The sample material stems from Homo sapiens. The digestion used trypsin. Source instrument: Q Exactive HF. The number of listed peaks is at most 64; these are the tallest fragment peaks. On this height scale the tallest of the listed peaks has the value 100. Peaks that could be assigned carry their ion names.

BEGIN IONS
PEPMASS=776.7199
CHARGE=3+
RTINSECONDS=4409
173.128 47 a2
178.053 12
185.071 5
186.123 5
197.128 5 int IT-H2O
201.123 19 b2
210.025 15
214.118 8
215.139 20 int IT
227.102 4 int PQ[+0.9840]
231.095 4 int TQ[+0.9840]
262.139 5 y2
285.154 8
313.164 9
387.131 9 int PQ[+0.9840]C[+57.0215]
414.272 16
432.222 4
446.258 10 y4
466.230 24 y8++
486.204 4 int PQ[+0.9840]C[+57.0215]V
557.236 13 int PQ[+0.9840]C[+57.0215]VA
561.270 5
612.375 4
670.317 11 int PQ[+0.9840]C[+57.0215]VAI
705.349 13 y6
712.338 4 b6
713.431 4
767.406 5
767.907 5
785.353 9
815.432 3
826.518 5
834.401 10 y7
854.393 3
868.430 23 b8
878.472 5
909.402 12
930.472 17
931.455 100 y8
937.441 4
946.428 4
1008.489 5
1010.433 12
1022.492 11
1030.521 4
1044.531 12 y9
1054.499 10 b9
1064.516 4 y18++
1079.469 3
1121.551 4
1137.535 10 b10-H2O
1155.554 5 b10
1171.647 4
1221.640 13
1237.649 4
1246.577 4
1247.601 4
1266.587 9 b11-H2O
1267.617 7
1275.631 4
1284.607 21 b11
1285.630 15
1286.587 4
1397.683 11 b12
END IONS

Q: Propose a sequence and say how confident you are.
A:
1. SITC[+57.0215]IHGVWTQ[+0.9840]LPQ[+0.9840]C[+57.0215]VAIDK 0.99

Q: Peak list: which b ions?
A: b2, b6, b8, b9, b10, b11 and b12.